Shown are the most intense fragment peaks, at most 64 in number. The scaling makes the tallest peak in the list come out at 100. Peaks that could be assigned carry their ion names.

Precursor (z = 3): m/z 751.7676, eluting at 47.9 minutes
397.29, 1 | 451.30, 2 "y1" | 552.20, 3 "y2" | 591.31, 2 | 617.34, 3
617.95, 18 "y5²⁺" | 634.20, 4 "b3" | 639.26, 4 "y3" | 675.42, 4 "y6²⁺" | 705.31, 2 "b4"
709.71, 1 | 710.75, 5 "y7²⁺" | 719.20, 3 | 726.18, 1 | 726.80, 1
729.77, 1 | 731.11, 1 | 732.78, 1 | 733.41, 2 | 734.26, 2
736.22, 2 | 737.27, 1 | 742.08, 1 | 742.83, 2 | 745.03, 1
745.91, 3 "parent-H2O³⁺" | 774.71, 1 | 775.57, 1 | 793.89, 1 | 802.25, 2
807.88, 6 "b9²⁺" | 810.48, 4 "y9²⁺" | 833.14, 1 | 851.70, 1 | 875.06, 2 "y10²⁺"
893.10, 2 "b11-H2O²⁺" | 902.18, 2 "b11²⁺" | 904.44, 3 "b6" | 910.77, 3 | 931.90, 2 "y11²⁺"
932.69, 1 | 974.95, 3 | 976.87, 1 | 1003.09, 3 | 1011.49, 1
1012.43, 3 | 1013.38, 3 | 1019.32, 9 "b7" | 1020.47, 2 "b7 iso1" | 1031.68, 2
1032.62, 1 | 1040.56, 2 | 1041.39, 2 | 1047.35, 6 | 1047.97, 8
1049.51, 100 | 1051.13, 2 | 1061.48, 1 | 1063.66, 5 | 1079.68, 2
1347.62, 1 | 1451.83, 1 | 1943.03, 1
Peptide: (tmtpro)-SLEAQADK(tmtpro)YSTK(tmtpro)
Certainty: 99%
PTMs: a TMTpro tag on the N-terminus, a TMTpro tag on K8 and a TMTpro tag on K12
Calculated mass: 2252.2834 Da
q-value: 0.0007
Taxon: Homo sapiens

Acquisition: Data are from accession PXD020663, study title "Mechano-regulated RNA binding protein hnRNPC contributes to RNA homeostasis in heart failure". The analysed material came from Homo sapiens. enzyme=trypsin. Fragment spectra were generated by CID and measured on Orbitrap Fusion Lumos. MS2 resolution: low (0.5 m/z tolerance).